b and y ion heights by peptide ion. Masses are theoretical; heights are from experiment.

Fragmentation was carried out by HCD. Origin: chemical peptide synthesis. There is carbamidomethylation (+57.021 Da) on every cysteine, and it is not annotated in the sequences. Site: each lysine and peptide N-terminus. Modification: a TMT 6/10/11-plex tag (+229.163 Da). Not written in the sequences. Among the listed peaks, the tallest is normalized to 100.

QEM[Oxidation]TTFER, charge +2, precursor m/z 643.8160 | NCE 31
175.119:100 y1
358.229:26 b1
400.684:6 y6²⁺
451.230:6 y3
487.271:32 b2
552.278:22 y4
634.307:7 b3
653.325:7 y5
735.354:13 b4
800.361:10 y6
836.402:22 b5
929.403:13 y7
983.471:13 b6
1112.513:47 b7

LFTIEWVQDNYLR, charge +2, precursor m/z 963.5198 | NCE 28
175.119:22 y1
288.203:5 y2
343.254:70 b1
451.266:7 y3
490.323:31 b2
565.309:100 y4
591.370:29 b3
680.336:6 y5
704.454:34 b4
808.395:21 y6
833.497:51 b5
907.463:18 y7
1019.576:18 b6
1093.542:27 y8
1118.645:17 b7
1222.585:23 y9
1335.669:10 y10
1361.730:32 b9
1436.717:13 y11
1583.785:12 y12

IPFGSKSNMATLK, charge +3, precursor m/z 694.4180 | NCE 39
343.254:85 b1
376.276:45 y1
440.307:2 b2
489.360:42 y2
544.847:3 b6²⁺
587.375:2 b3
588.363:4 b7²⁺
590.407:14 y3
645.385:7 b8²⁺
661.445:14 y4
675.913:4 y8²⁺
710.905:5 b9²⁺
719.429:5 y9²⁺
746.423:8 b10²⁺
747.939:14 y10²⁺
792.485:9 y5
796.947:3 b11²⁺
821.474:9 y11²⁺
853.489:2 b12²⁺
870.000:100 y12²⁺
906.528:5 y6
993.560:6 y7

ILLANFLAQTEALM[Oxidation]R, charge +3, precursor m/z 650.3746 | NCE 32
175.119:5 y1
322.154:5 y2
343.254:3 b1
432.716:1 y7²⁺
435.238:6 y3
456.338:7 b2
506.276:12 y4
569.422:19 b3
635.318:16 y5
640.460:22 b4
736.366:27 y6
754.502:100 b5
864.424:23 y7
901.571:64 b6
935.461:39 y8
1014.655:15 b7
1048.546:5 y9
1085.692:10 b8
1213.751:1 b9